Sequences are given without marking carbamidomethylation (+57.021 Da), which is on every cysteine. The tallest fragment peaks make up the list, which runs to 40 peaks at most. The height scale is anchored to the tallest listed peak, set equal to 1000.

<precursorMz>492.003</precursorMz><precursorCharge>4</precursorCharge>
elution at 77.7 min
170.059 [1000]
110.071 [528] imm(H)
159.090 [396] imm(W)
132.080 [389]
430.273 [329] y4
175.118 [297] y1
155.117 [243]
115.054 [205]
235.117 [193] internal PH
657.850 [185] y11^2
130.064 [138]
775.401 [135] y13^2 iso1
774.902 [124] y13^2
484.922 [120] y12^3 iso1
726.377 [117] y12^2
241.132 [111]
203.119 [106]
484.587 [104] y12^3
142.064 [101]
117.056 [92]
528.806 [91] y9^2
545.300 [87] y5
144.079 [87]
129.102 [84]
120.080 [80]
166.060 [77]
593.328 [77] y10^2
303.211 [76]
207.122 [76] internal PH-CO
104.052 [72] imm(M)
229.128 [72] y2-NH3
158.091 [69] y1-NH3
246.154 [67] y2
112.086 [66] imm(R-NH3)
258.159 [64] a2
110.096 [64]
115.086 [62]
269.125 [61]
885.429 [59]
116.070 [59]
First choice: WVMPHEEERLLDALAR - 0.99
Molecular formula: C87H137N25O25S
Monoisotopic mass: 1963.9938 Da
Explained intensity: 51%
Bonds covered: 9 of 15
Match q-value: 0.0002
From protein: DUF5926 domain-containing protein (SCO3974, Q93J33)
Location: 226-241
Precursor neutral mass: 1963.983 Da
Order taken from the database: W1-M3, E8-L11, A13-L14

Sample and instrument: The biological material was derived from Streptomyces coelicolor A3(2). Experimental condition: strain: A3(2); material: 70S ribosome fraction; genotype: wild type; treatment: untreated. For digestion, trypsin was used. Spectra were acquired by HCD fragmentation; the instrument was Q Exactive.